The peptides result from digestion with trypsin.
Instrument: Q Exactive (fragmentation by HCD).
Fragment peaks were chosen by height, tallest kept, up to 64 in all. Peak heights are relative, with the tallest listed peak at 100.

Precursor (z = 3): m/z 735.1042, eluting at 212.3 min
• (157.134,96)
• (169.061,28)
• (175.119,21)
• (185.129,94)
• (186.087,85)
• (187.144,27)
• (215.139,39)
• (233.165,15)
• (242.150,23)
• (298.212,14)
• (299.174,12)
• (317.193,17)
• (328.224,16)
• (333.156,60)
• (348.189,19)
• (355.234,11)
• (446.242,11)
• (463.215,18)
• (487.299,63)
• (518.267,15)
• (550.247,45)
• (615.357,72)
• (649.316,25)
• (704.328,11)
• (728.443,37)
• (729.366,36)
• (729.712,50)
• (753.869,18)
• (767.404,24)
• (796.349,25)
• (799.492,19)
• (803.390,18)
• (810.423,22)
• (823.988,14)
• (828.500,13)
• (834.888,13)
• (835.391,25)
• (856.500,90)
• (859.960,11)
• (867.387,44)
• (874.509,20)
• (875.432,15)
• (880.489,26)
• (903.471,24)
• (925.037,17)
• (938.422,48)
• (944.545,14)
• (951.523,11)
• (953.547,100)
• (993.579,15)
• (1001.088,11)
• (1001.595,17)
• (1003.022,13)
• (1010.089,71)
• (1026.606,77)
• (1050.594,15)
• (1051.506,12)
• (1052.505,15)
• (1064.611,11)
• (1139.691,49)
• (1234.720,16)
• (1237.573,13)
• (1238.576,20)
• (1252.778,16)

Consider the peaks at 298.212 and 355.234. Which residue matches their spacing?
Taking the difference yields 57.022, in agreement with glycine (G), residue mass 57.021.

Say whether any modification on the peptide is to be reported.
Modifications to report: none.

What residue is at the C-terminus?
R (arginine).

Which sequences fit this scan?
ALLGTTSLGHIIGIGAIQGLAAR (99%)

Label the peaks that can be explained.
157.134 a2 | 175.119 y1 | 185.129 b2 | 186.087 QG internal | 242.150 IQ internal | 298.212 b3 | 299.174 IQG internal | 317.193 y3 | 355.234 b4 | 487.299 y5 | 615.357 y6 | 728.443 y7 | 823.988 y17^2 | 856.500 y9 | 874.509 y18^2 | 925.037 y19^2 | 944.545 y20-H2O^2 | 951.523 b10 | 953.547 y20^2 | 1001.088 y21-H2O^2 | 1001.595 y21-H2O^2 M+1 | 1010.089 y21^2 | 1026.606 y11 | 1064.611 b11 | 1139.691 y12 | 1234.720 b13 | 1252.778 y13